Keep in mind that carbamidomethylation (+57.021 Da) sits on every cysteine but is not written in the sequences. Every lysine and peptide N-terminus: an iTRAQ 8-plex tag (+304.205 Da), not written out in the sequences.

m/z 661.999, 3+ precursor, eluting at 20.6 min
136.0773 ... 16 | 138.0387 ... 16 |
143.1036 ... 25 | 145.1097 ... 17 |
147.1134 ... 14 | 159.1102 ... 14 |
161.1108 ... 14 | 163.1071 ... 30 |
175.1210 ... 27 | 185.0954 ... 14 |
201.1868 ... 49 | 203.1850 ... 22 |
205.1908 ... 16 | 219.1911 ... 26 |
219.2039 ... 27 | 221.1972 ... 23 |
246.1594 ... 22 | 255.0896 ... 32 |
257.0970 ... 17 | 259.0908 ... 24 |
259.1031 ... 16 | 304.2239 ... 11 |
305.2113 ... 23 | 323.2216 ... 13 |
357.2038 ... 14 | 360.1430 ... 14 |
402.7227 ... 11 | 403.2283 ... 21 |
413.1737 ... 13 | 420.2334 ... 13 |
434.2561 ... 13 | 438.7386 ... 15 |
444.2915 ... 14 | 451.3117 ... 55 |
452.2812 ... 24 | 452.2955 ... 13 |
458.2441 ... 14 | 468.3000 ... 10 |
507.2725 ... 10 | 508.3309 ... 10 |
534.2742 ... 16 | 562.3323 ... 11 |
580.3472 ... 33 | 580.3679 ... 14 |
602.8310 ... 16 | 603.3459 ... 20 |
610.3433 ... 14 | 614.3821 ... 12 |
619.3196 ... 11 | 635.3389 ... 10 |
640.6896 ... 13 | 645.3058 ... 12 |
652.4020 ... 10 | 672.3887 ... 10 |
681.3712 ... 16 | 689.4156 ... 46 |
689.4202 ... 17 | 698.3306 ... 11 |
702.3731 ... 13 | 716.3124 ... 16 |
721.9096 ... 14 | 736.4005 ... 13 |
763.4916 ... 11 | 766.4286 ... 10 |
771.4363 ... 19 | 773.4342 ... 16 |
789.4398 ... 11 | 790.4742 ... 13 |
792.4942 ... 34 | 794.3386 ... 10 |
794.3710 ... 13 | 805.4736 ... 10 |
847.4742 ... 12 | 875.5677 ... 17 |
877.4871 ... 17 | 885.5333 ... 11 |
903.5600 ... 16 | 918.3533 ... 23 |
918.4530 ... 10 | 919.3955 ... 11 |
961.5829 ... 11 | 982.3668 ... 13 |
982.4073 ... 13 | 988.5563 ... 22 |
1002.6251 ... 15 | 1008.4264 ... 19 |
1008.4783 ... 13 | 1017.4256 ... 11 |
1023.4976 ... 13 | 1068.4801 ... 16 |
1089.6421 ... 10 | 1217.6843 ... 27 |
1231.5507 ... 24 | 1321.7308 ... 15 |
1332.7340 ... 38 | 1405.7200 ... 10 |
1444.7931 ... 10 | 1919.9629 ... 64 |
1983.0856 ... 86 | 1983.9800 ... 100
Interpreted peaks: 175.1210 -> y1, 246.1594 -> y2, 982.3668 -> y8, 689.4202 -> b3, 790.4742 -> b4, 903.5600 -> b5, 452.2812 -> b5++, 1002.6251 -> b6, 1089.6421 -> b7, 672.3887 -> b3-NH3, 773.4342 -> b4-NH3, 885.5333 -> b5-H2O, 875.5677 -> a5, 305.2113 -> whole tag
Sequence: RIDTLVSDEEM[Oxidation]EAR
Estimated confidence: high
Modifications: oxidation on M11
Molecular formula: C74[13C]7H138N23[15N]O31S
Matched intensity: 12%
Bond coverage: 7 of 13
Observed mass: 1982.975 Da

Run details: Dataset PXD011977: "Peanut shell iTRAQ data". Sampled organism(s): Arachis hypogaea. Recorded for this sample: run type: fraction series; material: shell; extract: high-pH reversed-phase peptide fraction; itraq channels: mixed treatment conditions. Proteins were proteolysed with trypsin. Data acquired on TripleTOF 5600.